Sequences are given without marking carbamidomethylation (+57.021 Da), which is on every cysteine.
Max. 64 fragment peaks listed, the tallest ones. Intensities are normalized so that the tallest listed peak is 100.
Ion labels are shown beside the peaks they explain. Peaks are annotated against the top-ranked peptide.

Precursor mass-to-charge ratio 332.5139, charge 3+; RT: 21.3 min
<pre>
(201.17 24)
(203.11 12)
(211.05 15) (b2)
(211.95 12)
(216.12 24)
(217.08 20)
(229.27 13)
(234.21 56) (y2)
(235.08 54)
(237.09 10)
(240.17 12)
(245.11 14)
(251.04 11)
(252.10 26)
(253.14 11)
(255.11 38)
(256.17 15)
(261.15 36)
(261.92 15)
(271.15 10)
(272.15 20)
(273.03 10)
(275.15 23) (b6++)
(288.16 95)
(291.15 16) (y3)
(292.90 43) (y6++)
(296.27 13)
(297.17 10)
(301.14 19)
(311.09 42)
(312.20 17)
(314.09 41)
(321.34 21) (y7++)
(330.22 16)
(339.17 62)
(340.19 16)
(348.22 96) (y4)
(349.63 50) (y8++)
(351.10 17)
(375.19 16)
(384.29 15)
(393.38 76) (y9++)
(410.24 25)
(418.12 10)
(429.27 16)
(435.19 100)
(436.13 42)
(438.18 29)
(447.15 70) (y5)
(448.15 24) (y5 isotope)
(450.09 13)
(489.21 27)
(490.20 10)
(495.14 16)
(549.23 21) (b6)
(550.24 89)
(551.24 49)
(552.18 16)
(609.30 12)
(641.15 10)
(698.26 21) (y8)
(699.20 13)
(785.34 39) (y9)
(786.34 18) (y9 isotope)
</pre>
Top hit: PISGGHVGGSK - secure, 99%
PTMs: none
Calculated mass: 994.5196 Da
Precursor mass error: +0.3 ppm
Cleavages seen: 8 of 10
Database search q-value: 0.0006
Neutral mass: 994.520 Da
Order taken from the database: P1-I2, S10-K11

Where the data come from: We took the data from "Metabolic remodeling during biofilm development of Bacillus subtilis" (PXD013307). Source species: Bacillus subtilis subsp. subtilis NCIB 3610 = ATCC 6051 = DSM 10. Experimental condition: strain: NCIB 3610; material: pellicle biofilm cells; time: 28 h. Peptides were generated by digestion with trypsin. Fragmentation | HCD. Expect fragment mass errors of up to 0.5 m/z.